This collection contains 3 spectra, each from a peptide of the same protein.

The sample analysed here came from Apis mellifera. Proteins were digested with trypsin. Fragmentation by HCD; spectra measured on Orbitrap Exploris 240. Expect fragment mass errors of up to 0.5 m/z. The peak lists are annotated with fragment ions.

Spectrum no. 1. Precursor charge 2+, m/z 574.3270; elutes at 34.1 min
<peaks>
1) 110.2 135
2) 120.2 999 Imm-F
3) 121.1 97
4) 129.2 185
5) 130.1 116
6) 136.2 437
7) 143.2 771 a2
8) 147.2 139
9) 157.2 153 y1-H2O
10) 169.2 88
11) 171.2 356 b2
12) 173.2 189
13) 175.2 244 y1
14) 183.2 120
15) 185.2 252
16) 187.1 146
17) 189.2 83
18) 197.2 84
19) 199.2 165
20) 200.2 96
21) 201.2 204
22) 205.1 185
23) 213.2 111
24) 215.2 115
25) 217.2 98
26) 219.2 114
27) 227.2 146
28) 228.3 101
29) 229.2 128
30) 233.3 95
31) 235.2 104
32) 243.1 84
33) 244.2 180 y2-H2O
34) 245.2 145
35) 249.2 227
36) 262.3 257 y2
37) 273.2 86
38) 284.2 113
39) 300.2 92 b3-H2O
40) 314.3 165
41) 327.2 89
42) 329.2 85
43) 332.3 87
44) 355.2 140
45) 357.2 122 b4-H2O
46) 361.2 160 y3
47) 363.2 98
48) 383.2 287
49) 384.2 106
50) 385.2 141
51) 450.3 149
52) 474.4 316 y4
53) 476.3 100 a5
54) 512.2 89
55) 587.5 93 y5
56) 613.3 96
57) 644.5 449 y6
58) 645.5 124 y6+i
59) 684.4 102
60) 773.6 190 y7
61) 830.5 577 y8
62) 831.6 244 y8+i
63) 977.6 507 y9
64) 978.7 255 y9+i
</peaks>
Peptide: AVFGEGILVSR
Est. probability: 99%

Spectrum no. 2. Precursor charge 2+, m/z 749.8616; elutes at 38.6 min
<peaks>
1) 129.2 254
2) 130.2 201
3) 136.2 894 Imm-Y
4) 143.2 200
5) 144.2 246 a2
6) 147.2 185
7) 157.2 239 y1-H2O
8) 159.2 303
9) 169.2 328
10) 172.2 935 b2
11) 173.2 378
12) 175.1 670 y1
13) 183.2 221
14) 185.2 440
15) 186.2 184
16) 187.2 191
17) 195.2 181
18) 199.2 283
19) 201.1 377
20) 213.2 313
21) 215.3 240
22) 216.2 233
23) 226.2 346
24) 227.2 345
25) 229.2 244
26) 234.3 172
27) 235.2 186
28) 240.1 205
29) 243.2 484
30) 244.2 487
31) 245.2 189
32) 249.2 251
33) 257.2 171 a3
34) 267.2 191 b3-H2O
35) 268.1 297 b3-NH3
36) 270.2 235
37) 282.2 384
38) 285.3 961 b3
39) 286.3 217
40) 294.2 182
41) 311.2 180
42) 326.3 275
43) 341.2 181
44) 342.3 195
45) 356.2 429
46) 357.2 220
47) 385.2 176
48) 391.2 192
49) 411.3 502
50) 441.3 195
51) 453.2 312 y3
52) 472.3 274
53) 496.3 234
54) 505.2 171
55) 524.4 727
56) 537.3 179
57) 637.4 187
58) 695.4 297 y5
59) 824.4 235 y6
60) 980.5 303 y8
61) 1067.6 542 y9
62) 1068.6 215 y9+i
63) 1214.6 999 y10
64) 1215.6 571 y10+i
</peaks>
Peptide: NGIFSGVELEYDR
Est. probability: 99%

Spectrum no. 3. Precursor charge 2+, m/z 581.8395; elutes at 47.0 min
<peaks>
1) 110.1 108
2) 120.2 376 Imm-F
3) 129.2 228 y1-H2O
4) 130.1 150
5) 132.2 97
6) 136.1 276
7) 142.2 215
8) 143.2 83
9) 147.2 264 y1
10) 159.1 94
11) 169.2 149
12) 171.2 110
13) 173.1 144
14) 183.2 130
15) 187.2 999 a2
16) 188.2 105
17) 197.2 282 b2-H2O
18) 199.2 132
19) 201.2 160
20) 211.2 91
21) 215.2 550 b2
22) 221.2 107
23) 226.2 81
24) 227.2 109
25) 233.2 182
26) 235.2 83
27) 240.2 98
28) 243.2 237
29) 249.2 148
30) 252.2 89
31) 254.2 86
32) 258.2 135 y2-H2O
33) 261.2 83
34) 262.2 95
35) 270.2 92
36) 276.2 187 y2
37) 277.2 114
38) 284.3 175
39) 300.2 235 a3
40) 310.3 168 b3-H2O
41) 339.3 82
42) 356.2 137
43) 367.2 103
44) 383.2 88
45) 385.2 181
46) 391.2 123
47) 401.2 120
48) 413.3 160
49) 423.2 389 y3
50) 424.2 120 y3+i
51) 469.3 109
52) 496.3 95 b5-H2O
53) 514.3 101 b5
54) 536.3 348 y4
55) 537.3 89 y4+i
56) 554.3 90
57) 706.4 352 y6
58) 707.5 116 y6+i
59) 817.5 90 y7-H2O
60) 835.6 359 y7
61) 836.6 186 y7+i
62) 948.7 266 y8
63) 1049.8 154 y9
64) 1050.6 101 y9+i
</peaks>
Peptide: ITIEGILFEK
Est. probability: 99%

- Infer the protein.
  Tenascin-like protein (LOC410739, A0A7M7IE49).